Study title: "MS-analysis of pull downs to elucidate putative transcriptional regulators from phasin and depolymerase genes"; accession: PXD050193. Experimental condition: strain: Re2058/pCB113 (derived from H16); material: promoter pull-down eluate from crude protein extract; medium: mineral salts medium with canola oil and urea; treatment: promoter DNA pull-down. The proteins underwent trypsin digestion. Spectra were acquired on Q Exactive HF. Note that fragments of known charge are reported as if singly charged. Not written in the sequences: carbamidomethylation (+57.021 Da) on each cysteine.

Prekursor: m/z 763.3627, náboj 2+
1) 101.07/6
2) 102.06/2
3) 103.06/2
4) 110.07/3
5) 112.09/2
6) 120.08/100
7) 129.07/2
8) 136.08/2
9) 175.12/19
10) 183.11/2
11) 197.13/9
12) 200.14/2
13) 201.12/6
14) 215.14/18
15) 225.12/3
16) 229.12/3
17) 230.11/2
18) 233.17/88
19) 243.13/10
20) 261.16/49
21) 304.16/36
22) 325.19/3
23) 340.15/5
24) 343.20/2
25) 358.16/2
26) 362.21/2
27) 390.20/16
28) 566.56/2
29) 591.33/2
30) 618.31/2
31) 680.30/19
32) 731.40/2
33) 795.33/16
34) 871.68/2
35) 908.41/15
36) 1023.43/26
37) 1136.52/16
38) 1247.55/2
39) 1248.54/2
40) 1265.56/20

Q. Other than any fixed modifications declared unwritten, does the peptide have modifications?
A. No, there is none to report.

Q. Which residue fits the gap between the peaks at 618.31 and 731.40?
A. The spacing comes out at 113.09. That corresponds to leucine or isoleucine (L/I), residue mass 113.08.

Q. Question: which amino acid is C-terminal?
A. Arginine (R)

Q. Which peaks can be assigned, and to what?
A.
y1+ +R	175.12
y2+ +E	304.16
y5+ +NFD	680.30
y6+ +D	795.33
y7+ +I	908.41
y8+ +D	1023.43
y9+ +I	1136.52
y10+ +E	1265.56
b2+ +FL	261.16
b3+ +E	390.20
b5+ +ID	618.31
b6+ +I	731.40
y10-H2O+	1247.55
y10-NH3+	1248.54
a2+	233.17
a3+	362.21
internal ID-CO	201.12
internal LE-CO	215.14
internal LE-H2O	225.12
internal ID	229.12
internal LE	243.13
internal EID-H2O	340.15
internal EID	358.16
immonium E	102.06
immonium R-NH3	112.09
immonium F	120.08

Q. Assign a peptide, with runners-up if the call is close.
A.
* FLEIDIDNFDER (confidence 0.99)

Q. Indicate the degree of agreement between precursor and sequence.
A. The error is +0.8 ppm, given a calculated m/z of 763.3621.

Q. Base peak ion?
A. The peak at m/z 120.08 belongs to immonium F, i.e. the immonium ion of phenylalanine.